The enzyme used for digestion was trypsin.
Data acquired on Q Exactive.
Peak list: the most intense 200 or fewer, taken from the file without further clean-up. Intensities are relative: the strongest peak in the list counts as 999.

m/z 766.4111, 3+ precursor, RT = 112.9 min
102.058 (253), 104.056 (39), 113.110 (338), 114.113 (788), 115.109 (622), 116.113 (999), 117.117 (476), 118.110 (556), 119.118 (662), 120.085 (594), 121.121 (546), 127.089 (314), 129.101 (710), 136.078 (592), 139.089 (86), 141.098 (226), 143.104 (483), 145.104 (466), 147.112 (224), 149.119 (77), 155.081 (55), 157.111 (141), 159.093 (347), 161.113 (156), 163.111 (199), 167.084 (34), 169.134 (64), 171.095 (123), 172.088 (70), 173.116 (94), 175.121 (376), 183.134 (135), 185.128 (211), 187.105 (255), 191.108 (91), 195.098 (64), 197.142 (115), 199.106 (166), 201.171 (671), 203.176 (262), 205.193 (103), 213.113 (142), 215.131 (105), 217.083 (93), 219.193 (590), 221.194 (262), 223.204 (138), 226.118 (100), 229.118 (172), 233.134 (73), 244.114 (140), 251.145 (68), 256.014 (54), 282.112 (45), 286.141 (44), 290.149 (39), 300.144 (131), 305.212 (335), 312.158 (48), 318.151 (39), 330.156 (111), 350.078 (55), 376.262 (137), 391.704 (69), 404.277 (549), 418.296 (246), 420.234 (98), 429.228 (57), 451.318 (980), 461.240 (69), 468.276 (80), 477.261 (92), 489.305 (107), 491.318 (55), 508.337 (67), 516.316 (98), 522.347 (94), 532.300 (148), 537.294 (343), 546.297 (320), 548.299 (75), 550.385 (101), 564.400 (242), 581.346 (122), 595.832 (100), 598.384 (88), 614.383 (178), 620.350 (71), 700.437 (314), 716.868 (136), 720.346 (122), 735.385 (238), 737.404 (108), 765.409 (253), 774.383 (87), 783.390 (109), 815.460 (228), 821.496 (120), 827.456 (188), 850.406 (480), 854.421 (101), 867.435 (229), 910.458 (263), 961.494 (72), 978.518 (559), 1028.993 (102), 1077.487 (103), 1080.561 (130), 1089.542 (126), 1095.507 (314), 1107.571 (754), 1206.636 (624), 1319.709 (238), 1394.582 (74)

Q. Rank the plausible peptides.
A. VSEDDK(itraq8)LVEYDALLLDR
Posterior probability: 0.99

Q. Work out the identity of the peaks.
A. {"113.11": "reporter ion", "114.11": "reporter ion", "115.11": "reporter ion", "116.11": "reporter ion", "117.12": "reporter ion", "118.11": "reporter ion", "119.12": "reporter ion", "121.12": "reporter ion", "136.08": "Imm-Y", "175.12": "y1", "187.11": "b2", "290.15": "y2", "305.21": "tag ion", "516.32": "y4", "537.29": "b7-18^2", "546.30": "b7^2", "595.83": "b8^2", "700.44": "y6", "815.46": "y7", "961.49": "b6-17", "978.52": "b6", "1089.54": "y9-18", "1107.57": "y9", "1206.64": "y10", "1319.71": "b9"}

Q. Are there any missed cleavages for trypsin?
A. Yes: after K6 (1 in all).

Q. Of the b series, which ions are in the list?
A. b2, b6, b7, b8 and b9.